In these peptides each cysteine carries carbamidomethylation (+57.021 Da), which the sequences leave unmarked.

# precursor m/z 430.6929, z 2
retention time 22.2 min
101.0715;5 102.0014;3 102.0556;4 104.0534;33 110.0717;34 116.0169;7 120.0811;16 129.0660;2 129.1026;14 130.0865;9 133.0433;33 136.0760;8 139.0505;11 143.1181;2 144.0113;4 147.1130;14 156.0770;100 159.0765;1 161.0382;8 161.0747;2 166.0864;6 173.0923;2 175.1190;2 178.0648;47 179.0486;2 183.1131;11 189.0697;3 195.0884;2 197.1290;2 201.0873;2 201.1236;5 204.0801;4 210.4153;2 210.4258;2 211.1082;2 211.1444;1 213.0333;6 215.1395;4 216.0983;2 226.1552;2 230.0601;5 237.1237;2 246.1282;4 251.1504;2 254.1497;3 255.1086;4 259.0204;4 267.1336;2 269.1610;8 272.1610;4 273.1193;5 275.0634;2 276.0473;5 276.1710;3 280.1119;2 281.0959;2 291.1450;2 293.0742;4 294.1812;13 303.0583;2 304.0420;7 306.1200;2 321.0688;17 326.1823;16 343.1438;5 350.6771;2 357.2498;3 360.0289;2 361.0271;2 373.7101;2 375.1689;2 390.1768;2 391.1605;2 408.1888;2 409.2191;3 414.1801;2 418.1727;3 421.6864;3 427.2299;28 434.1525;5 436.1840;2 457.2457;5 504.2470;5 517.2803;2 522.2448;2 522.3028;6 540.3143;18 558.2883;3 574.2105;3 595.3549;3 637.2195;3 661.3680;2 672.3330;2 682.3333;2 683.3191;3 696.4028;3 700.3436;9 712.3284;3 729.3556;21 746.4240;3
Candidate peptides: {"CCLTGLH": "99%"}
Mods: only the fixed ones; Molecular formula: C34H57N11O11S2; Theoretical neutral mass: 859.3680 Da; Precursor mass error: +3.7 ppm; Share of listed intensity explained: 44%; Bond coverage: 6 of 6; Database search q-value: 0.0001; Cleavage: one end was not made by the enzyme; Residues whose order the peaks leave open: none
Fragment annotation: 156.08 y1; 110.07 immonium H; 133.04 a1; 427.23 y4; 540.31 y5; 321.07 b2; 326.18 y3; 700.34 y6; 269.16 y2; 522.30 y5-H2O; 434.15 b3; 272.16 int. LTG; 293.07 a2; 215.14 int. LT; 409.22 y4-H2O; 254.15 int. LTG-H2O; 574.21 b5-H2O; 421.69 precursor-H2O++; 303.06 b2-H2O; 350.68 y6++; 251.15 y2-H2O; 375.17 int. CLT; 682.33 y6-H2O; 197.13 int. LT-H2O; 159.08 int. TG

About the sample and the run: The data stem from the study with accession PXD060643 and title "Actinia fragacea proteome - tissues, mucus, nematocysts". This sample is of Actinia fragacea origin. Recorded for this sample: extract: SDT buffer protein extract, trypsin digest. Digestion enzyme: trypsin. Spectra were acquired by HCD fragmentation; the instrument was Q Exactive HF.